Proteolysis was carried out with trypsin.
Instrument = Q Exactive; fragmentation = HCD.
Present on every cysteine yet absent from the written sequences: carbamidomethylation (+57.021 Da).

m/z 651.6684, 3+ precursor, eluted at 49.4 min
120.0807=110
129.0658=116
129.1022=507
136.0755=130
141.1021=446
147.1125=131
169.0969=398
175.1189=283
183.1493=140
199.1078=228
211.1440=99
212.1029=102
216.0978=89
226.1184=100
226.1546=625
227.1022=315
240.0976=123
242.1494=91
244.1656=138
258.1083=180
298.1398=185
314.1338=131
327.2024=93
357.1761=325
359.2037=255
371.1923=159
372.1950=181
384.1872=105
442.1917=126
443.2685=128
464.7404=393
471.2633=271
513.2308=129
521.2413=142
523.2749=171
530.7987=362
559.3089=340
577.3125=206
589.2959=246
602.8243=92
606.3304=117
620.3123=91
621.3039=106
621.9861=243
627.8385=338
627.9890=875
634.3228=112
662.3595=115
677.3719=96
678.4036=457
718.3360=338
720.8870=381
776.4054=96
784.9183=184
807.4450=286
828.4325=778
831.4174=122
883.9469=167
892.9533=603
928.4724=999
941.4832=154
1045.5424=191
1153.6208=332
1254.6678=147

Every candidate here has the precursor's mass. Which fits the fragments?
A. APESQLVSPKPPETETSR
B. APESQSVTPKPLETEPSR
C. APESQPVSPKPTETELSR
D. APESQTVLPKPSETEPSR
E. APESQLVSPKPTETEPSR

Candidate B. The number of matched b and y ions is 9 for A, 20 for B, 9 for C, 12 for D and 12 for E.

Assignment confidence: 0.99
Identified fragments:
y8: 928.4724
y17^3+: 627.9890
y15^2+: 828.4325
PK internal: 226.1546
y16^2+: 892.9533
a2: 141.1021
b2: 169.0969
y8^2+: 464.7404
y13^2+: 720.8870
y11^2+: 627.8385
y6: 718.3360
y10: 1153.6208
PE internal: 227.1022
y1: 175.1189
y3: 359.2037
y5: 589.2959
TP internal: 199.1078
y10^2+: 577.3125
b3: 298.1398
y14^2+: 784.9183
y16-H2O^2+: 883.9469
y17^2+: 941.4832
y11: 1254.6678
PL-CO internal: 183.1493
PES internal: 314.1338
b5: 513.2308
PESQ internal: 442.1917
y7: 831.4174
PL internal: 211.1440
y12^2+: 677.3719
y14-NH3^2+: 776.4054
TPK internal: 327.2024
SQ internal: 216.0978